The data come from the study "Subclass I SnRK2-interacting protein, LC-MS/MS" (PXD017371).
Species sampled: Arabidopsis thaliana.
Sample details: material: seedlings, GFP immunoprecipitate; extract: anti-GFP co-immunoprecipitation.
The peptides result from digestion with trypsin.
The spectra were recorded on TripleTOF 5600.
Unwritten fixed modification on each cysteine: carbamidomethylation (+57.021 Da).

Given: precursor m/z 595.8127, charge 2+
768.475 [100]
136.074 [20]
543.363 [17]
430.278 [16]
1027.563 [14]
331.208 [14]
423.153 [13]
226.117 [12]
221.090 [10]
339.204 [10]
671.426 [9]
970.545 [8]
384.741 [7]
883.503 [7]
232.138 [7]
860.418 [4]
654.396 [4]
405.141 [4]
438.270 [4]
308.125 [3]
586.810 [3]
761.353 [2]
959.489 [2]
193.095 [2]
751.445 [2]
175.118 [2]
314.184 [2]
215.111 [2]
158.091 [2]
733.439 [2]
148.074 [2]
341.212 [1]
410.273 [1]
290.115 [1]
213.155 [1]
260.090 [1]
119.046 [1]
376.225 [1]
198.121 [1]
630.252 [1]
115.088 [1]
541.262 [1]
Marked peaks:
- imm(Y), 136.074
- y(1)-NH3, 158.091
- y(1), 175.118
- a(2), 193.095
- y(2)-NH3, 215.111
- b(2), 221.090
- PQ internal, 226.117
- y(2), 232.138
- GSD internal, 260.090
- b(3)-H2O, 290.115
- b(3), 308.125
- y(3)-NH3, 314.184
- y(3), 331.208
- PQL internal, 339.204
- y(7)-NH3²⁺, 376.225
- y(7)²⁺, 384.741
- b(4)-H2O, 405.141
- b(4), 423.153
- y(4), 430.278
- PQLV internal, 438.270
- y(5), 543.363
- prec-H2O²⁺, 586.810
- b(6)-H2O, 630.252
- y(6)-NH3, 654.396
- y(6), 671.426
- y(7)-NH3, 751.445
- b(7), 761.353
- y(7), 768.475
- b(8), 860.418
- y(8), 883.503
- b(9), 959.489
- y(9), 970.545
- y(10), 1027.563
Leading candidate: YGSDPQLVVGR (prob. 0.99)
Mods: none | Formula: C52H83N15O17 | Calculated mass: 1189.6091 Da | Error: +1.4 ppm | Backbone bonds with an ion: 10 of 10 | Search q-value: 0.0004 | Observed mass: 1189.611 Da | Order taken from the database: none